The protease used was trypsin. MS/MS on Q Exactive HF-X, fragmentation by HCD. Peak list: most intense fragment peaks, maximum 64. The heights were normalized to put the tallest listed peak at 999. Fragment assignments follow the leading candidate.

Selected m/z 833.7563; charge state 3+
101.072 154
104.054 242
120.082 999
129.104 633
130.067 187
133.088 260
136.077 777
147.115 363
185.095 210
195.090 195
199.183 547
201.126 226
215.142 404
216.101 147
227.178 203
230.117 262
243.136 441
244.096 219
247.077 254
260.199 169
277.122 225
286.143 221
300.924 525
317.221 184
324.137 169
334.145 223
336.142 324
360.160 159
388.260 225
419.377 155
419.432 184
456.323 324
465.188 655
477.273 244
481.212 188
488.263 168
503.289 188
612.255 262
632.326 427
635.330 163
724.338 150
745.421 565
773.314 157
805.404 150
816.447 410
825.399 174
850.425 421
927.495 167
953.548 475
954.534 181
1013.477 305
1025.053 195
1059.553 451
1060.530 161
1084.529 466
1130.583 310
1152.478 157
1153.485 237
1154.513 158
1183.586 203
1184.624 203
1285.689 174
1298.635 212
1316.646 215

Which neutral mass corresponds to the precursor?
Neutral mass = 3 × (m/z − 1.00728) = 2498.247 Da.

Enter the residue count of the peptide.
23 residues.

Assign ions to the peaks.
mz,ion
147.115,y1 +K
260.199,y2 +L
317.221,y3 +G
388.260,y4 +A
503.289,y5 +N[+0.9840]
632.326,y6 +E
745.421,y7 +L
816.447,y8 +A
1059.553,y10 +DQ
1130.583,y11 +A
1316.646,y13 +DA
488.263,b4
635.330,b5 +F
850.425,b7 +SQ
1013.477,b8 +Y
1084.529,b9 +A
1183.586,b10 +V
1298.635,b11 +D
129.104,y1-18
927.495,y9-17
244.096,int(N[+0.9840]AG)
286.143,int(AVD)
101.072,immonium Q
104.054,immonium M
120.082,immonium F
136.077,immonium Y

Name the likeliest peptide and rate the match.
KMDLFSQYAVDAADQALEN[+0.9840]AGLK (99%)